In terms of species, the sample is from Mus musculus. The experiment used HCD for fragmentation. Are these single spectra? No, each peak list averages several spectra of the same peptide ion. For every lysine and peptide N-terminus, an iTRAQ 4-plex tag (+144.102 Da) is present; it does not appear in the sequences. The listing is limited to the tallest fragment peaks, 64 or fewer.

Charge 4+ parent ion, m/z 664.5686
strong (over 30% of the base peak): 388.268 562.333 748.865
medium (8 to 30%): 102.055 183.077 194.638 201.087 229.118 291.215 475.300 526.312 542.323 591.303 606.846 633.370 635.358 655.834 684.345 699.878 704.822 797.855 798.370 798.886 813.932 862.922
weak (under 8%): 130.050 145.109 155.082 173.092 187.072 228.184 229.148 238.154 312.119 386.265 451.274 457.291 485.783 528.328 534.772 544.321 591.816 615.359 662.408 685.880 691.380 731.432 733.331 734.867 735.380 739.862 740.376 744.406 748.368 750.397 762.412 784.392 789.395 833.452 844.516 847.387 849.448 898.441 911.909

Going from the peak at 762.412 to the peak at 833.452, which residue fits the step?
A gap of 71.040 fits alanine (A), residue mass 71.037.

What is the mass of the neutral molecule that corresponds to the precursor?
2654.245 Da, found by subtracting 1.00728 from the m/z and multiplying the difference by 4.

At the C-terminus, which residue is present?
Lysine (K).

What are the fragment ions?
y1 = 291.215, y2 = 388.268, y2(2+) = 194.638, y3 = 475.300, y3(2+) = 238.154, y4 = 562.333, y5 = 633.370, y6 = 762.412, y7 = 833.452, b4 = 662.408, b10(2+) = 704.822, b11(2+) = 733.331, b12(2+) = 797.855, b13(2+) = 847.387, b14(2+) = 911.909, y3-H2O = 457.291, y3-H2O(2+) = 229.148, y4-H2O = 544.321, y5-H2O = 615.359, y6-H2O = 744.406, b5-H3PO4 = 731.432, b6-H3PO4 = 844.516, b7-H3PO4(2+) = 451.274, b8-H3PO4(2+) = 534.772, b10-H3PO4(2+) = 655.834, b11-H3PO4(2+) = 684.345, b12-H3PO4(2+) = 748.865, b14-H3PO4(2+) = 862.922, b15-H3PO4(2+) = 898.441, int EA-CO = 173.092, int EA-H2O = 183.077, int EG = 187.072, int EA = 201.087, int EV = 229.118, imm. E = 102.055, whole tag = 145.109, b12(2+)+i = 798.370

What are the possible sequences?
SSKAS[+79.9663]LGS[+79.9663]LEGEVEAEASSPK
P(correct): 85%
Competing matches: S[+79.9663]SKASLGS[+79.9663]LEGEVEAEASSPK (confidence 5%); SS[+79.9663]KASLGS[+79.9663]LEGEVEAEASSPK (confidence 5%)
The fragments leave the site open.

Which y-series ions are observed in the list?
y1, y2, y3, y4, y5, y6 and y7.

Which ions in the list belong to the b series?
b4, b10, b11, b12, b13 and b14.